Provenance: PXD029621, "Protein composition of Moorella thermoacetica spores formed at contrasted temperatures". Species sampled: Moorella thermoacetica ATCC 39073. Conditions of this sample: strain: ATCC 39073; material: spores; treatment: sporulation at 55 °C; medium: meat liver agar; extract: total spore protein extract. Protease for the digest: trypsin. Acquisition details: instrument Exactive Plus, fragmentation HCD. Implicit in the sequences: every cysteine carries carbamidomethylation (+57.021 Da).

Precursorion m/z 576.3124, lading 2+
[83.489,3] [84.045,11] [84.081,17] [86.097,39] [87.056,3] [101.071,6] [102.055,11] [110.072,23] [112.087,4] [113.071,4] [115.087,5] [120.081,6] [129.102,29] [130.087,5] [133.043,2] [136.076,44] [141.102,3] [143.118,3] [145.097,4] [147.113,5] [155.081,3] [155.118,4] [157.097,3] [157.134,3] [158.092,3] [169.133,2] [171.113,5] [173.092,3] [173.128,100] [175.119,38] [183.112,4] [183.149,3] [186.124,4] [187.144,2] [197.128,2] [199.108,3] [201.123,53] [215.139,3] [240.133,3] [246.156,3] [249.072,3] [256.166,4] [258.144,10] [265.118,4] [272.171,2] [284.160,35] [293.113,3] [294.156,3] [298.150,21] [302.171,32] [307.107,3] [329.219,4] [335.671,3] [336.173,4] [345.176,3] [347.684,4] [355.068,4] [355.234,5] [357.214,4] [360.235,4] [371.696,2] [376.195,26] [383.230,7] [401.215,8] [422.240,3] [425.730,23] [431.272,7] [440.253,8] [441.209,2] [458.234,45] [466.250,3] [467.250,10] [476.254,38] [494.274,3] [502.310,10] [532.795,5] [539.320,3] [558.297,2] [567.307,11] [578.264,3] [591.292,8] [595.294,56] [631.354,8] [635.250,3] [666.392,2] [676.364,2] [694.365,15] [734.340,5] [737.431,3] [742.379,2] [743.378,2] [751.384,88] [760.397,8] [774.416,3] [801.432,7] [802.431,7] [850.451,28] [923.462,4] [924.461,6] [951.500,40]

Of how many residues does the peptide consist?
11 amino acid residues.

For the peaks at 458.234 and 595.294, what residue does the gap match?
The spacing comes out at 137.060. That corresponds to histidine (H), residue mass 137.059.

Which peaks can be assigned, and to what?
m/z 175.119: y1
m/z 401.215: y3
m/z 458.234: y4
m/z 595.294: y5
m/z 298.150: y5 2+
m/z 694.365: y6
m/z 347.684: y6 2+
m/z 751.384: y7
m/z 376.195: y7 2+
m/z 850.451: y8
m/z 425.730: y8 2+
m/z 951.500: y9
m/z 476.254: y9 2+
m/z 532.795: y10 2+
m/z 201.123: b2
m/z 302.171: b3
m/z 158.092: y1-NH3
m/z 441.209: y4-NH3
m/z 578.264: y5-NH3
m/z 467.250: y9-H2O 2+
m/z 183.112: b2-H2O
m/z 284.160: b3-H2O
m/z 383.230: b4-H2O
m/z 440.253: b5-H2O
m/z 539.320: b6-H2O
m/z 173.128: a2
m/z 567.307: prec-H2O 2+
m/z 129.102: VG-CO internal
m/z 155.081: GP internal
m/z 157.097: VG internal
m/z 187.144: LT-CO internal
m/z 197.128: LT-H2O internal
m/z 215.139: LT internal
m/z 240.133: TVG-H2O internal
m/z 256.166: VGV internal
m/z 258.144: TVG internal
m/z 294.156: GVH internal
m/z 357.214: TVGV internal
m/z 84.045: Imm-E-H2O
m/z 86.097: Imm-L/I
m/z 102.055: Imm-E
m/z 110.072: Imm-H
m/z 112.087: Imm-R-NH3

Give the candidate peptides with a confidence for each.
SLTVGVHGPER [99%]
Looks chimeric with: LRSM[+15.9949]SPLYEEAAGKR, 3+, precursor 575.30. Ions: y3 360.235, y4 431.272, y5 502.310, b5 591.292, y6 631.354, y7 760.397, b7 801.432, y8 923.462